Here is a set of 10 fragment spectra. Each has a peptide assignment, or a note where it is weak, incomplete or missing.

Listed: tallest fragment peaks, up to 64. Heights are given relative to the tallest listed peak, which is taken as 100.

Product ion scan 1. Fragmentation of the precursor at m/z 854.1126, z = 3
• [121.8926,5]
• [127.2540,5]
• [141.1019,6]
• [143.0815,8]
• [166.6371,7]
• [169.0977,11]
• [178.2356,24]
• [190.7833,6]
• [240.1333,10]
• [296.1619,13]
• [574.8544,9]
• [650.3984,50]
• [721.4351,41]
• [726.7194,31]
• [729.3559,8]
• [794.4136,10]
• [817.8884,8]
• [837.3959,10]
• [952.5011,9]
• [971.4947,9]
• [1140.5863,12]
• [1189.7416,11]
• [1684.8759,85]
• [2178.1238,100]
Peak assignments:
  141.1019 int(AP-28)
  143.0815 b(2)
  169.0977 int(AP)
  240.1333 int(AAP)
  296.1619 int(PPT)
  650.3984 y(6)
  721.4351 y(7)
  794.4136 y(15)^2+
  1684.8759 y(16)
  2178.1238 y(21)
Proposed sequence: AAAPAPPTPTPPPADKQDDAPAPLPR with an M+1 precursor
Match probability: 60%
Close rivals: something else (prob. 40%)

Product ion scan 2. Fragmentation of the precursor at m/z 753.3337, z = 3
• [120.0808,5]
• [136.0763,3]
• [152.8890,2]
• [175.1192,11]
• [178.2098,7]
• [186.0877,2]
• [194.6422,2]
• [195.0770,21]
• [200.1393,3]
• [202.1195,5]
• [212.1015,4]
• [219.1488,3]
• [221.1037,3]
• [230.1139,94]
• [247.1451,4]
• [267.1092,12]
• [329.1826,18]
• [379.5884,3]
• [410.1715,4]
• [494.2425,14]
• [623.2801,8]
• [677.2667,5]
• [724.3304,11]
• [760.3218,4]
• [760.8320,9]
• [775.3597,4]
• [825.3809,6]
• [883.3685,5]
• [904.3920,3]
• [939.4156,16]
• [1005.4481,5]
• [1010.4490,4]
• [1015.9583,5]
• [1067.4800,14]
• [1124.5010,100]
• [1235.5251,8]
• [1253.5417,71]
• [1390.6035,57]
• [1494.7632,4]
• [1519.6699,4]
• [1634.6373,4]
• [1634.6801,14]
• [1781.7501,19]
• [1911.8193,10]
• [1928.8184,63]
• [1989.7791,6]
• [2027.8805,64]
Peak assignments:
  120.0808 imm. F
  175.1192 y(1)
  186.0877 int(AN)
  202.1195 a(2)
  212.1015 b(2)-18
  219.1488 int(VF-28)
  230.1139 b(2)
  247.1451 int(VF)
  267.1092 int(EH)
  329.1826 b(3)
  410.1715 int(FFD)
  494.2425 y(4)
  623.2801 y(5)
  724.3304 y(6)
  760.3218 y(14)^2+
  825.3809 y(7)
  939.4156 y(8)
  1005.4481 y(18)-18^2+
  1010.4490 y(9)
  1067.4800 y(10)
  1124.5010 y(11)
  1235.5251 y(12)-18
  1253.5417 y(12)
  1390.6035 y(13)
  1519.6699 y(14)
  1634.6801 b(15)
  1781.7501 y(16)
  1911.8193 y(17)-17
  1928.8184 y(17)
  2027.8805 y(18)
Proposed sequence: TQVFFDEHEGGANTTESMTR with an M+1 precursor
Match probability: 99%
Matched intensity: 88%
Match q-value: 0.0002

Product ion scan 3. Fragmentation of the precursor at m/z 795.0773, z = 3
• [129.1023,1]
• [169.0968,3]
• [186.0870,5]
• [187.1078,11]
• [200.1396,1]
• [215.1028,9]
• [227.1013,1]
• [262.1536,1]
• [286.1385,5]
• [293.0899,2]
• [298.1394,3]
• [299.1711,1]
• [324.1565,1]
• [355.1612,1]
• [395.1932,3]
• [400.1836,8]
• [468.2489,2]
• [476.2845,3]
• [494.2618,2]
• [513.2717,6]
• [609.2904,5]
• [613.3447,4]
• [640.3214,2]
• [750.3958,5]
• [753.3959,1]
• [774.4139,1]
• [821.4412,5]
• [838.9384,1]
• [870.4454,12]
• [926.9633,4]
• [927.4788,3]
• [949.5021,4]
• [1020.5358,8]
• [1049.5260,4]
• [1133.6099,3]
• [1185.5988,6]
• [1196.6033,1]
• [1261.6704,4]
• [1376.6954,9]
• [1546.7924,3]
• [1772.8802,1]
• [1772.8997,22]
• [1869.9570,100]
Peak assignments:
  186.0870 int(AN)
  187.1078 a(2)
  215.1028 b(2)
  227.1013 int(PE)
  262.1536 y(2)
  286.1385 b(3)
  298.1394 int(PEA)
  299.1711 int(ANL)
  324.1565 int(PPE)
  395.1932 int(PPEA)
  400.1836 b(4)
  476.2845 y(4)
  494.2618 int(PPEAV)
  513.2717 b(5)
  609.2904 int(PPEAVD)
  613.3447 y(5)
  750.3958 y(6)
  821.4412 y(7)
  926.9633 y(17)-17^2+
  949.5021 y(8)
  1020.5358 y(9)
  1133.6099 y(10)
  1261.6704 y(11)
  1376.6954 y(12)
  1546.7924 y(14)
  1772.8997 y(16)
  1869.9570 y(17)
Proposed sequence: DVANLPPEAVDQLAQAHHTLSR with an M+1 precursor
Match probability: 99%
Matched intensity: 84%
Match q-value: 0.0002

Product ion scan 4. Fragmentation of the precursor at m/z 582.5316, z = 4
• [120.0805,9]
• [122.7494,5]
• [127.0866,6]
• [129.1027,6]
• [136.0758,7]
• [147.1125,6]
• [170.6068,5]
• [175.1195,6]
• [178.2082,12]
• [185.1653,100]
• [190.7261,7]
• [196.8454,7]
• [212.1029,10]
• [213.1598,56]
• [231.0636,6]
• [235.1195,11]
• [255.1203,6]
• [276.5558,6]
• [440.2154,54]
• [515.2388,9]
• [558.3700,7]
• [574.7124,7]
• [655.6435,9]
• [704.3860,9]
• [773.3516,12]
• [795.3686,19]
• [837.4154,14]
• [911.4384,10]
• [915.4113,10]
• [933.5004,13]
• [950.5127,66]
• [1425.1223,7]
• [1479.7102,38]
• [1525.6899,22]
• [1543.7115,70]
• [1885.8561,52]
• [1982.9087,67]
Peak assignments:
  120.0805 imm. F
  129.1027 y(1)-18
  147.1125 y(1)
  185.1653 a(2)
  212.1029 int(PGG)
  213.1598 b(2)
  235.1195 int(PH)
  440.2154 int(PGGID)
  515.2388 y(13)^3+
  795.3686 y(7)
  1479.7102 y(13)-64
  1525.6899 y(13)-18
  1543.7115 y(13)
  1885.8561 y(17)
  1982.9087 y(18)
Proposed sequence: LVMPGGIDPHTHFELEM[Oxidation]MGAK with an M+1 precursor
Match probability: 50%
Close rivals: LVMPGGIDPHTHFELEMM[Oxidation]GAK with an M+1 precursor (prob. 35%); something else (prob. 15%)
Same sequence; the site is what is uncertain.

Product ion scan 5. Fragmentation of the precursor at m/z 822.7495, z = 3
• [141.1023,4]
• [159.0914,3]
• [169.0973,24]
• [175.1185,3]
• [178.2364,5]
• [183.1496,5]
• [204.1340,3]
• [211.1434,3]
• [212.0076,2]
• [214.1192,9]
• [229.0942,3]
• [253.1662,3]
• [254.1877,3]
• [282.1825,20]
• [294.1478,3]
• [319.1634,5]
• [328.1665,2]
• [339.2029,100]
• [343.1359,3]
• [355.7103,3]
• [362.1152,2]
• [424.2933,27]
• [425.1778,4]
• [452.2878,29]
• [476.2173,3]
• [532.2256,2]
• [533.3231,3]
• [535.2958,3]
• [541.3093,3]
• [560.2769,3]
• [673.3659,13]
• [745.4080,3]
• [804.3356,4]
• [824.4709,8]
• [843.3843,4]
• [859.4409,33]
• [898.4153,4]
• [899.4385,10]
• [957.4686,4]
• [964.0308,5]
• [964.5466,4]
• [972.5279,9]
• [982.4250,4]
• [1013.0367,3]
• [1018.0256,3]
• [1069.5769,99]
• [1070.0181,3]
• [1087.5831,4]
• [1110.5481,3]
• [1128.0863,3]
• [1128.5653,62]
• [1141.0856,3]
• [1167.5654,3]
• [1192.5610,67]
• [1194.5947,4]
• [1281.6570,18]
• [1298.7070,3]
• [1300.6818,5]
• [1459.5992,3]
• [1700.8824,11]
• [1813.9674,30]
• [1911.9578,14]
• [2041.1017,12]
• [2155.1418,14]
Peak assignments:
  159.0914 imm. W
  175.1185 y(1)
  183.1496 int(PL-28)
  211.1434 int(PL)
  214.1192 b(2)
  229.0942 int(NN)
  328.1665 b(3)
  343.1359 int(NNN)
  425.1778 b(4)-17
  535.2958 y(8)^2+
  560.2769 y(4)
  673.3659 y(5)
  824.4709 b(7)
  859.4409 y(6)
  964.0308 y(16)-98^2+
  972.5279 y(7)
  1013.0367 y(16)^2+
  1018.0256 b(17)^2+
  1069.5769 y(8)
  1087.5831 b(10)-98
  1167.5654 b(10)-18
  1281.6570 y(10)
  1700.8824 y(14)-98
  1813.9674 y(15)-98
  1911.9578 y(15)
  2041.1017 y(17)-98
  2155.1418 y(18)-98
Proposed sequence: VNNNLLRPPS[Phospho]PDPLWLQQER
Match probability: 95%
Matched intensity: 42%
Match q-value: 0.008

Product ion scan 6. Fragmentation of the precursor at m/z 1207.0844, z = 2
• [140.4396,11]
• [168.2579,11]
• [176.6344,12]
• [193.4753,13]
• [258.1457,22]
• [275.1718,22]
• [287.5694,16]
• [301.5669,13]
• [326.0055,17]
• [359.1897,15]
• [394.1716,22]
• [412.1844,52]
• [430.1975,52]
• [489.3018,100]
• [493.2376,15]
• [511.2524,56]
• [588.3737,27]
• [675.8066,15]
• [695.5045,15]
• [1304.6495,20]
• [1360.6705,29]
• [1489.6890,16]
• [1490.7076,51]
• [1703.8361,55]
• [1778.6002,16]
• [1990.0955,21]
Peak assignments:
  258.1457 y(2)-17
  275.1718 y(2)
  430.1975 b(5)-18
  489.3018 y(4)
  588.3737 y(5)
  1360.6705 y(12)
  1489.6890 y(13)
  1703.8361 y(15)
Proposed sequence: SASTTVYTLEGN[Deamidated]DEENLVTLQK
Match probability: 45%
Close rivals: SASTTVYTLEGNDEEN[Deamidated]LVTLQK (prob. 40%); something else (prob. 15%)
Same sequence; the site is what is uncertain.

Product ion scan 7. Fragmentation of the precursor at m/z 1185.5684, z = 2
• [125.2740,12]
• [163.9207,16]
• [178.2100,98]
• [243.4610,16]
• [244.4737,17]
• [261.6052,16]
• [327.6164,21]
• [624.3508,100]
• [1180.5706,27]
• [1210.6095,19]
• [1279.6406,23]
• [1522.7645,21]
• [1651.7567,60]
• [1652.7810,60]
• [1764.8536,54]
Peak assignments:
  1180.5706 y(10)
  1279.6406 y(11)
  1651.7567 y(14)
  1764.8536 y(15)
Proposed sequence: AGM[Oxidation]ESIIEDQVTSVFEAEELR with an M+1 precursor
Match probability: 90%
Matched intensity: 29%
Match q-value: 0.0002

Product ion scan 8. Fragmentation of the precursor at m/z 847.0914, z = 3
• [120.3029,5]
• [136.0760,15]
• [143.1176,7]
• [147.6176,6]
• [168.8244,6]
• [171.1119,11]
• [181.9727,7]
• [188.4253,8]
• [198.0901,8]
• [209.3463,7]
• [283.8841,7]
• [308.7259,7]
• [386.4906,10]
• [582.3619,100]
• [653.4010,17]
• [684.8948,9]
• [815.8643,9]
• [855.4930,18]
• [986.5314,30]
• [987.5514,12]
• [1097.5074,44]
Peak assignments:
  136.0760 imm. Y
  143.1176 a(2)
  171.1119 b(2)
  582.3619 y(6)
  653.4010 y(7)
  855.4930 y(9)
  986.5314 y(10)
Proposed sequence: AVYSQTELMNTNTVMTTAPPAAVK with an M+1 precursor
Match probability: 60%
Close rivals: something else (prob. 40%)

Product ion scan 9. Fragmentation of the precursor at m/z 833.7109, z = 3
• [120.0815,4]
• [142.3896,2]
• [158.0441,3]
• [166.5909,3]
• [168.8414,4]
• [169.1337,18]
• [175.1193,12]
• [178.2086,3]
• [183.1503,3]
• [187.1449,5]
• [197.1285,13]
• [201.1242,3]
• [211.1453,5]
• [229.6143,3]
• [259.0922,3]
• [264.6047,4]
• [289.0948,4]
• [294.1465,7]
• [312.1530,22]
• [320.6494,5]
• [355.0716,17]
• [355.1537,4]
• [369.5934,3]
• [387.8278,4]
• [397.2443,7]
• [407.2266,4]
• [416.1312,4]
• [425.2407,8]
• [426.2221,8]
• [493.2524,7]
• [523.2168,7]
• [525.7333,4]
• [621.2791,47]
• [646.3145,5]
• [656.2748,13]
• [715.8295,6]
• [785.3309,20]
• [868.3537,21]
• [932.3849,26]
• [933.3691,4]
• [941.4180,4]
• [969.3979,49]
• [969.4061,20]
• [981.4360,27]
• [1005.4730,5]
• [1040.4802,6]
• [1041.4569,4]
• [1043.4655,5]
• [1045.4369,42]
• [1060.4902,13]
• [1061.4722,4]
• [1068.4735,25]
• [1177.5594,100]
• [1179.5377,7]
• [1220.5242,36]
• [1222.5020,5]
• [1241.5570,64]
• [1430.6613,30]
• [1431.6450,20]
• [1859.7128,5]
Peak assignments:
  120.0815 imm. F
  175.1193 y(1)
  493.2524 y(4)
  525.7333 b(9)-18^2+
  621.2791 b(5)-18
  715.8295 y(11)^2+
  969.4061 b(8)
  1040.4802 a(9)
  1043.4655 y(8)-17
  1060.4902 y(8)
  1068.4735 b(9)
  1220.5242 y(9)
  1430.6613 y(11)
Proposed sequence: DRHETNSEVPIC[Carbamidomethyl]QFYEGFNR with an M+1 precursor
Match probability: 90%
Matched intensity: 26%
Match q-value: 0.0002

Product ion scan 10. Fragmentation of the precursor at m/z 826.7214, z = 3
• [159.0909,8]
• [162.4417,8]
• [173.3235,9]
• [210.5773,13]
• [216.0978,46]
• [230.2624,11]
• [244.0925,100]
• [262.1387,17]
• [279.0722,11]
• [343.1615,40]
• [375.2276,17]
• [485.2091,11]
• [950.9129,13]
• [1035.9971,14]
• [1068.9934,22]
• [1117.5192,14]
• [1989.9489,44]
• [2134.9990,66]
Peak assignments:
  216.0978 a(2)
  244.0925 b(2)
  262.1387 y(2)
  343.1615 b(3)
  375.2276 y(3)
  950.9129 b(17)-18^2+
  1117.5192 y(20)^2+
  2134.9990 y(19)
Proposed sequence: NEVPTQNM[Oxidation]AENKDDSTQALLDK with an M+1 precursor
Match probability: 55%
Close rivals: something else (prob. 45%)

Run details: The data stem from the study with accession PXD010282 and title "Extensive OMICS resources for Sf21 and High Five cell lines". Species in the dataset: Spodoptera frugiperda and Trichoplusia ni. Proteins were cut into peptides with trypsin. Fragment m/z values are singly charged equivalents where a charge could be assigned, and as recorded otherwise.